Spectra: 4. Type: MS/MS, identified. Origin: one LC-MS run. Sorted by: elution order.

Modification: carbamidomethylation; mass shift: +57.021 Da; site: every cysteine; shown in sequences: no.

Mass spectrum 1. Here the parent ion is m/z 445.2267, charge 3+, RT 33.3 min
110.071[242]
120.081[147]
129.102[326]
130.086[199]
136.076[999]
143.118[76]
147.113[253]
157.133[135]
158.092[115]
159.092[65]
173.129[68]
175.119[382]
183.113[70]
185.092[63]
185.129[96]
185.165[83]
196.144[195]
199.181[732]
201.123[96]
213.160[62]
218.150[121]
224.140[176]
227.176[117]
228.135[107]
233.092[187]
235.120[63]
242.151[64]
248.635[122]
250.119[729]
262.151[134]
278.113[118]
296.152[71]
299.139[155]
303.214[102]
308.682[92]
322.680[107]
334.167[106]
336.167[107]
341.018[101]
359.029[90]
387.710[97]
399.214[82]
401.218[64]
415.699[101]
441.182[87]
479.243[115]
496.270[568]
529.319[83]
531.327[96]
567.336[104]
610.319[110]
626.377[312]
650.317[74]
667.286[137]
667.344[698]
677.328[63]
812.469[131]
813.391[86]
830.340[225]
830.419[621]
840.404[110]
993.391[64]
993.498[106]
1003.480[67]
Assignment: LINYYGNPHSR
Reliability: 99%
Mods: none; Mass error: +0.6 ppm; Explained intensity: 34%; Backbone bonds with an ion: 7 of 10; Protein's organism: Homo sapiens; Order not fixed by the main ion series: N3-Y4, G6-N7
Annotation:
  110.071 H immonium
  136.076 Y immonium
  158.092 y1-NH3
  175.119 y1
  199.181 a2
  227.176 b2
  248.635 y4++
  262.151 y2
  334.167 y6++
  399.214 y3
  415.699 y7++
  650.317 b5-NH3
  667.344 b5

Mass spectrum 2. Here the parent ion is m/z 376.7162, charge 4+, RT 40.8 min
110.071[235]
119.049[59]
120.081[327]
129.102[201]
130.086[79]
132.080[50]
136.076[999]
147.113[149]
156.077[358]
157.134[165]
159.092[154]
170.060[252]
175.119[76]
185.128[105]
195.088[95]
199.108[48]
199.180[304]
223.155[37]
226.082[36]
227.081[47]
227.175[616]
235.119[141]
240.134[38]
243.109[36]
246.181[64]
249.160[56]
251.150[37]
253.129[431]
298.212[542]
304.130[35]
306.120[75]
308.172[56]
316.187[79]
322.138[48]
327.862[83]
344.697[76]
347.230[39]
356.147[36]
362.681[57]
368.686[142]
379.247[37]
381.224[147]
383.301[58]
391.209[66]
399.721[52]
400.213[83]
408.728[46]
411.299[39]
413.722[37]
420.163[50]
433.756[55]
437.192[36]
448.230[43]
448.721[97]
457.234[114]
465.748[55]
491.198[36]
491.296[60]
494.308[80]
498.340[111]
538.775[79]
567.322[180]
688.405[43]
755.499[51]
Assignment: LLALYNQGHIKPH
Reliability: 99%
Mods: none; Mass error: -0.1 ppm; Explained intensity: 62%; Backbone bonds with an ion: 11 of 12; Protein's organism: Homo sapiens; Order not fixed by the main ion series: none
Annotation:
  110.071 H immonium
  136.076 Y immonium
  156.077 y1
  157.134 int(LA-CO)
  185.128 int(LA)
  195.088 int(GH)
  199.180 a2
  223.155 int(HI-CO)
  227.175 b2
  235.119 y2-H2O
  243.109 int(NQ)
  251.150 int(HI)
  253.129 y2
  298.212 b3
  308.172 int(GHI)
  316.187 y5++
  344.697 y6++
  379.247 int(HIK)
  381.224 y3
  383.301 a4
  400.213 y7-NH3++
  408.728 y7++
  411.299 b4
  437.192 int(NQGH)
  457.234 y8-NH3++
  465.748 y8++
  494.308 y4
  688.405 b6

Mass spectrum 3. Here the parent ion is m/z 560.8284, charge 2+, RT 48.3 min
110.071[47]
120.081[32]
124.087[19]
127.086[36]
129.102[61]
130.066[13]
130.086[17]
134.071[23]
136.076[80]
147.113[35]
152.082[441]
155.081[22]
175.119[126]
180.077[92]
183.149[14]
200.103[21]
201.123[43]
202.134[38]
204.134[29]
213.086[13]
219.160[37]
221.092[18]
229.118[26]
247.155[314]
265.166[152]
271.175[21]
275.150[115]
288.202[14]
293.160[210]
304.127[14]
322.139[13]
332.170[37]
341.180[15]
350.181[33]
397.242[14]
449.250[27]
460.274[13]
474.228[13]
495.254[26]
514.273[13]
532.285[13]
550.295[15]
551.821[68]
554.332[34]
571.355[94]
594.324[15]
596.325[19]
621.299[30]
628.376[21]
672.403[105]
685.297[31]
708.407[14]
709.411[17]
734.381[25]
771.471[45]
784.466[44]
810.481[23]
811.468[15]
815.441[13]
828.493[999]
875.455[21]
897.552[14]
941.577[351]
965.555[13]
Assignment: [Acetyl]-HLGVTPSVIR
Reliability: 99%
Mods: acetylation on the N-terminus; Mass error: +2.0 ppm; Explained intensity: 73%; Backbone bonds with an ion: 8 of 9; Protein's organism: Homo sapiens; Order not fixed by the main ion series: P6-S7
Annotation:
  110.071 H immonium
  152.082 a1
  175.119 y1
  180.077 b1
  201.123 int(VT)
  265.166 a2
  271.175 y2-NH3
  275.150 b2-H2O
  288.202 y2
  293.160 b2
  332.170 b3-H2O
  350.181 b3
  397.242 int(PSVI)
  449.250 b4
  532.285 b5-H2O
  550.295 b5
  551.821 prec-H2O++
  554.332 y5-NH3
  571.355 y5
  672.403 y6
  734.381 b7
  771.471 y7
  810.481 y8-H2O
  811.468 y8-NH3
  815.441 b8-H2O
  828.493 y8
  941.577 y9

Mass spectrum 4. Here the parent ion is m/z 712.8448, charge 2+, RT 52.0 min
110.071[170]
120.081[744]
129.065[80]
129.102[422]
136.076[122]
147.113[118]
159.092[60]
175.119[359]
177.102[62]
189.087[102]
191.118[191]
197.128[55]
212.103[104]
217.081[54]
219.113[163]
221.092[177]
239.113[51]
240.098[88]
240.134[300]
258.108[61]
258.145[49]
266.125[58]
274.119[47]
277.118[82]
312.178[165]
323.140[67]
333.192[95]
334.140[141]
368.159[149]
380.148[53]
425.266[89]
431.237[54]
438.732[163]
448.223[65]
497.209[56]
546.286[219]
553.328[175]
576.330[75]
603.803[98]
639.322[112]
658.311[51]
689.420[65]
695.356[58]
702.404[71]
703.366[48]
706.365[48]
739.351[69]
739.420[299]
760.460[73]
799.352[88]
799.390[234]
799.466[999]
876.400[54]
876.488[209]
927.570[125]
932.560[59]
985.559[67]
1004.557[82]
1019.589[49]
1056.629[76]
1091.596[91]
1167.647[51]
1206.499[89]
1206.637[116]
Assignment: FADSGAHWQLHR
Reliability: 99%
Mods: none; Mass error: +0.4 ppm; Explained intensity: 34%; Backbone bonds with an ion: 8 of 11; Protein's organism: Homo sapiens; Order not fixed by the main ion series: S4-A6, H7-W8
Annotation:
  110.071 H immonium
  120.081 F immonium
  159.092 W immonium
  175.119 y1
  191.118 a2
  219.113 b2
  266.125 int(GAH)
  312.178 y2
  334.140 b3
  425.266 y3
  438.732 y6++
  546.286 y9++
  553.328 y4
  603.803 y10++
  639.322 y11++

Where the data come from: Taxonomy: Homo sapiens. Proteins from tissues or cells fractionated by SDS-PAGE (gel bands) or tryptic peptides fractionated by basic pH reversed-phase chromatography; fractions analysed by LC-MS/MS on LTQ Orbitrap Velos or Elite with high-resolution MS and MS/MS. Conditions of this sample: clinical group: histologically normal; time: adult; material: adrenal gland; extract: SDS-PAGE gel protein fractionation; method: gel fractionation, LTQ Orbitrap Elite; fraction: 15. Tandem mass spectra were obtained by HCD.